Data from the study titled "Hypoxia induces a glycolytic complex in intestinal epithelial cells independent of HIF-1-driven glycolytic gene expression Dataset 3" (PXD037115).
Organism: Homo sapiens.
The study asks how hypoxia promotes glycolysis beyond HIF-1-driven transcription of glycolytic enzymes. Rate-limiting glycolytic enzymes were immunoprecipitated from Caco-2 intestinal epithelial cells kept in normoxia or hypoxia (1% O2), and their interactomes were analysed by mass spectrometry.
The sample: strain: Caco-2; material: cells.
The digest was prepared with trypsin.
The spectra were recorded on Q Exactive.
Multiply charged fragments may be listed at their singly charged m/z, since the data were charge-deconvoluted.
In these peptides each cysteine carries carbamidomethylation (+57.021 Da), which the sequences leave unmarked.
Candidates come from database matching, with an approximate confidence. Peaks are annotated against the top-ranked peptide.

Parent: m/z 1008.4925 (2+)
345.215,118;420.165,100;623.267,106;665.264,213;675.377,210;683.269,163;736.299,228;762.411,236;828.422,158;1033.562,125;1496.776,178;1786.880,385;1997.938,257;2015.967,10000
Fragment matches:
ion	m/z
y3	345.215
y6	675.377
y7	762.411
y10	1033.562
y14	1496.776
b6	683.269
b6-H2O	665.264
b7-H2O	736.299
p	2015.967
Proposed sequence: TEMGTYATQSALSSSRPTK
Confidence: very likely
Modified residues: none
Error: +3.7 ppm
Share of listed intensity explained: 92%
Backbone bonds with an ion: 6 of 18
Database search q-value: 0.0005
Measured neutral mass: 2014.970 Da
Peptide ends: one end was not made by the enzyme
Stretches of unproven order: T1-T5, A7-Q9, S10-L12, S14-R16, P17-K19